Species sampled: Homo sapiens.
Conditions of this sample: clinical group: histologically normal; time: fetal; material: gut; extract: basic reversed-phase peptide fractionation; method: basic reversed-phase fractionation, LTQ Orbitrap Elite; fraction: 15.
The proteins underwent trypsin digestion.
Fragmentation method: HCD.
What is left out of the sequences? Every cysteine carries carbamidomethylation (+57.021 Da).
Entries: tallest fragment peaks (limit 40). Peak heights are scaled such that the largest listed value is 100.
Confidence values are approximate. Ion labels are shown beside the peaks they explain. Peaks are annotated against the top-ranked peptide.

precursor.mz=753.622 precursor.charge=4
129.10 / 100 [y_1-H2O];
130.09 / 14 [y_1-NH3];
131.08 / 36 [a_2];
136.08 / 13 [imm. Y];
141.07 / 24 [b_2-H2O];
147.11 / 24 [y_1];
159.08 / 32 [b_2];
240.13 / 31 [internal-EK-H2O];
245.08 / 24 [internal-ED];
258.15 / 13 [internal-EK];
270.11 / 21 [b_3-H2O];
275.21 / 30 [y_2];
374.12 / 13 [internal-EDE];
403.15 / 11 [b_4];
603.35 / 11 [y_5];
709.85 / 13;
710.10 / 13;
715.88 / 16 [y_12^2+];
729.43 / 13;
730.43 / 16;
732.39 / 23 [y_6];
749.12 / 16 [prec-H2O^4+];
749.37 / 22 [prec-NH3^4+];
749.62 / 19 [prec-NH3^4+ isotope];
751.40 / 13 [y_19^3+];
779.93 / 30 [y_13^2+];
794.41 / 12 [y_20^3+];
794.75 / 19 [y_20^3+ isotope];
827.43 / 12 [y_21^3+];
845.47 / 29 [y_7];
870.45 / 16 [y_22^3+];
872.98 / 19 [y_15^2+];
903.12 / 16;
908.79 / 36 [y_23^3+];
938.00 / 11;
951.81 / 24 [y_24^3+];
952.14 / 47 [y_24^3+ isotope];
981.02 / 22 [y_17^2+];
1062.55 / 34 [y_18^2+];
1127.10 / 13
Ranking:
1. GTEDEVEKYSESVKEAQEKLEQAEKK (0.99)
Modified residues: none
Chemical formula: C127H207N33O51
Calculated monoisotopic mass: 3010.4619 Da
Bonds covered: 16 of 25
Source protein: Tropomyosin beta chain (TPM2, P07951)
Location: 52-77